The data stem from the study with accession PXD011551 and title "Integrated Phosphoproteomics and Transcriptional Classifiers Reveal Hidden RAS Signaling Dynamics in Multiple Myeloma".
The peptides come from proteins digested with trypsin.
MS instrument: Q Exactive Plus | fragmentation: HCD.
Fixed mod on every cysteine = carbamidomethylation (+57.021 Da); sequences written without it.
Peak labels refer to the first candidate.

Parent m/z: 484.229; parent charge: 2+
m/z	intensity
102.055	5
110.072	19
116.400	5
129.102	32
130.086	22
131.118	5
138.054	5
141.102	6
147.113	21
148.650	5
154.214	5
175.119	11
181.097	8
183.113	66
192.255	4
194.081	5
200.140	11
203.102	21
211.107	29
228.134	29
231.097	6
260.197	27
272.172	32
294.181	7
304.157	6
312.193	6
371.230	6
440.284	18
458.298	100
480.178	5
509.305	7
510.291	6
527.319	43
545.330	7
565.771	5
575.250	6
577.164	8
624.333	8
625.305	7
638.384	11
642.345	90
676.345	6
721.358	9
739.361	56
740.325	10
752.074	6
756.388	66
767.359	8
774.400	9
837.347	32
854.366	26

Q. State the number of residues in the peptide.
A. 8 amino acid residues.

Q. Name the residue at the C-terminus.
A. Lysine, i.e. K.

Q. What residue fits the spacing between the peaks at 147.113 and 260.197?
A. The observed gap, 113.084, agrees with the residue mass of leucine or isoleucine (L/I), 113.084.

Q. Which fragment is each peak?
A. y1 (147.113) | y2 (260.197) | y4 (458.298) | y6 (740.325) | y7 (854.366) | b2 (228.134) | y1-H2O (129.102) | y1-NH3 (130.086) | y4-H2O (440.284) | y5-H3PO4 (527.319) | y6-H3PO4 (642.345) | y7-H3PO4 (756.388) | y7-NH3 (837.347) | b2-NH3 (211.107) | a2 (200.140) | internal-PTL-H2O (294.181) | internal-PTL (312.193)

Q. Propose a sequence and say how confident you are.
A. LNDS(ph)PTLK (confidence 98%)

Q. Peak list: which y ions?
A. y1, y2, y4, y6 and y7.